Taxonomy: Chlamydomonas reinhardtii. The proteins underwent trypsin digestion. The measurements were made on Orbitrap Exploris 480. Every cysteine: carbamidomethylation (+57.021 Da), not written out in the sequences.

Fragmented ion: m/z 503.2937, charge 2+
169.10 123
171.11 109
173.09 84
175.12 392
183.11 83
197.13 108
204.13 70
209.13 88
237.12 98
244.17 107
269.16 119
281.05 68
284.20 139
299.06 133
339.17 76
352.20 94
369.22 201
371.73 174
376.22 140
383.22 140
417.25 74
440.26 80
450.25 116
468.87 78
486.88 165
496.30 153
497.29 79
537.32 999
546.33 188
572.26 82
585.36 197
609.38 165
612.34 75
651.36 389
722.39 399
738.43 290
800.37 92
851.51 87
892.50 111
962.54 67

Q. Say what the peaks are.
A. 175.12 (y1 +R), 369.22 (y3 +PP), 440.26 (y4 +A), 537.32 (y5 +P), 269.16 (y5++), 651.36 (y6 +N), 722.39 (y7 +A), 892.50 (y9 +GL), 171.11 (b2 +LG), 284.20 (b3 +L), 352.20 (y3-NH3), 169.10 (int PA)

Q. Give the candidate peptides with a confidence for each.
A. LGLANPAPPR, secure

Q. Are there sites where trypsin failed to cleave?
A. It has none.

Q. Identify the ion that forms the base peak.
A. The ion observed at m/z 537.32 is y5. It represents the last 5 residues (PAPPR), charge 1+.